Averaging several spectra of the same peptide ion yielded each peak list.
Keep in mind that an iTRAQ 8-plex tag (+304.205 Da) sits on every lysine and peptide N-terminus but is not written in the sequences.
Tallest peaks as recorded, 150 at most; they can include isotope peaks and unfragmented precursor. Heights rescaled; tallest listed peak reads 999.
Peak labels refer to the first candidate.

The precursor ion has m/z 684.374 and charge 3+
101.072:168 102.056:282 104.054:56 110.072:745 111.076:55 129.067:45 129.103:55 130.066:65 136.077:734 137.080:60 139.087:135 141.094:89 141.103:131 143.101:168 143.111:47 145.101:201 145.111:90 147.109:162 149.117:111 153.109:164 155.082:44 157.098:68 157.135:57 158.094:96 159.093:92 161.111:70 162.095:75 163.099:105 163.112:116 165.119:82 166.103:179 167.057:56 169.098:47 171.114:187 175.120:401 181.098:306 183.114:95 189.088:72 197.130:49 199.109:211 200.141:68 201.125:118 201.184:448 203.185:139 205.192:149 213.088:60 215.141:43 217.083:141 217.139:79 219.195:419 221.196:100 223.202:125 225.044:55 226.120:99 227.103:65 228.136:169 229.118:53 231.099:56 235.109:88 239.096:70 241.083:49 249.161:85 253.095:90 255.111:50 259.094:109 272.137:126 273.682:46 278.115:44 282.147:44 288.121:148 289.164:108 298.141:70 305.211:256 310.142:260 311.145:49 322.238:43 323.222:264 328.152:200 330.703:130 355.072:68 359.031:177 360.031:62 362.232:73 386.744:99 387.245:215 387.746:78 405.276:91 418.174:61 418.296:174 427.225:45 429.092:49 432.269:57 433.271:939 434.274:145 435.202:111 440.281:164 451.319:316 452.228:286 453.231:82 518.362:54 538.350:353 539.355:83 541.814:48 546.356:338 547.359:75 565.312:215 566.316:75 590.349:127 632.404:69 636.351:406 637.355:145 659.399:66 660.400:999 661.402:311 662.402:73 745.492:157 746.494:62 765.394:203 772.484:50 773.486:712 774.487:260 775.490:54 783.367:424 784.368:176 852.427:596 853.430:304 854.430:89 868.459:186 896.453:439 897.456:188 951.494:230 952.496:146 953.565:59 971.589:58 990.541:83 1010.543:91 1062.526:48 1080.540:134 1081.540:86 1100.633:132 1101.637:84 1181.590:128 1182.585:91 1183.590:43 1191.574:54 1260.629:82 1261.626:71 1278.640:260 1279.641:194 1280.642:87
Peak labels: y1 +R = 175.120, y2 +N = 289.164, y3 +Y = 452.228, y4 +I = 565.312, y5 +A = 636.351, y6 +E = 765.394, y7 +S = 852.427, y8 +V = 951.494, y9 +E = 1080.540, y10 +T = 1181.590, y11 +P = 1278.640, b1 +Q = 433.271, b2 +I = 546.356, b3 +N = 660.400, b4 +L = 773.486, b6 +PT = 971.589, b7 +E = 1100.633, y1-NH3 = 158.094, y2-NH3 = 272.137, y3-NH3 = 435.202, y9-H2O = 1062.526, y11-H2O = 1260.629, a1 = 405.276, a2 = 518.362, a3 = 632.404, a4 = 745.492, internal SEA = 288.121, internal PTE-H2O = 310.142, internal PTE = 328.152, internal PTEV = 427.225, immonium Q = 101.072, immonium E = 102.056, immonium Y = 136.077, cleaved tag = 305.211, immonium Y M+1 = 137.080, internal PTE-H2O M+1 = 311.145, b1 M+1 = 434.274, y3 M+1 = 453.231, b2 M+1 = 547.359, y4 M+1 = 566.316, y5 M+1 = 637.355, b3 M+1 = 661.402, b3 M+2 = 662.402, a4 M+1 = 746.494, b4 M+1 = 774.487, b4 M+2 = 775.490, y7 M+1 = 853.430, y7 M+2 = 854.430, y8 M+1 = 952.496, y9 M+1 = 1081.540, b7 M+1 = 1101.637, y10 M+1 = 1182.585, y10 M+2 = 1183.590, y11-H2O M+1 = 1261.626, y11 M+1 = 1279.641, y11 M+2 = 1280.642
Peptide candidates: {"QINLPTEVSEAIYNR": "confident, 99%"}
Modified residues: only the fixed ones; Elemental formula: C83[13C]7H147N24[15N]O29; Calculated monoisotopic mass: 2050.1002 Da; Stretches of unproven order: none

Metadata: The sample originates from Escherichia coli. The fragmentation method was HCD.